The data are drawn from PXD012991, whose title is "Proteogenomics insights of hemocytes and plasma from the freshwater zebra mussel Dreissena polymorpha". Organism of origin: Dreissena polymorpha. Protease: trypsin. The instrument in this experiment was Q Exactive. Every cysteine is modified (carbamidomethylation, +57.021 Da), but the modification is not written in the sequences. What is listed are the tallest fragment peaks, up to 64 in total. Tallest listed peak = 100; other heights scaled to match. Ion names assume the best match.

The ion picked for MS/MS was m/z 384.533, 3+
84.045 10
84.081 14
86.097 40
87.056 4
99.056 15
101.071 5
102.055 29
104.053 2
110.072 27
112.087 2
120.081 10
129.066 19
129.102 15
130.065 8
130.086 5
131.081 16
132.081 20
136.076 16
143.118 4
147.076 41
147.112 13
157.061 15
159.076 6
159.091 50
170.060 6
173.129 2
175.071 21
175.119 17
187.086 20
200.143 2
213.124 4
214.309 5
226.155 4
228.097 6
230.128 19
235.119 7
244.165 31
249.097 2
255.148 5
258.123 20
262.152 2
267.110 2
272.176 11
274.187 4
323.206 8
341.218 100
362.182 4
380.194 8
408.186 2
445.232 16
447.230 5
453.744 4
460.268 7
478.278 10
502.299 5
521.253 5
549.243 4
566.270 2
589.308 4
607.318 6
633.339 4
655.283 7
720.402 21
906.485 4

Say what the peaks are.
147.112 y1 +K
244.165 y2 +P
341.218 y3 +P
478.278 y4 +H
607.318 y5 +E
720.402 y6 +L
906.485 y7 +W
453.744 y7++
175.071 b2 +SS
129.102 y1-H2O
130.086 y1-NH3
226.155 y2-H2O
323.206 y3-H2O
460.268 y4-H2O
589.308 y5-H2O
445.232 y7-NH3++
157.061 b2-H2O
228.097 b3-H2O
147.076 a2
131.081 int(SA-CO)
159.076 int(SA)
230.128 int(AW-CO)
235.119 int(HP)
249.097 int(EH-H2O)
258.123 int(AW)
267.110 int(EH)
362.182 int(LEH-H2O)
380.194 int(LEH)
566.270 int(WLEH)
84.045 imm(E-H2O)
84.081 imm(K-NH3)
86.097 imm(L/I)
102.055 imm(E)
110.072 imm(H)
159.091 imm(W)

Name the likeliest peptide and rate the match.
SSAWLEHPPK [99%]

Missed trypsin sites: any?
Zero.

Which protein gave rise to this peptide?
Uncharacterized protein (DPMN_165469, A0A9D4EVD6), residues 246 to 255.

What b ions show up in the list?
b2.

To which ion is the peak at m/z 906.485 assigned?
m/z 906.485 is identified as y7, representing the last 7 residues (WLEHPPK), charge 1+.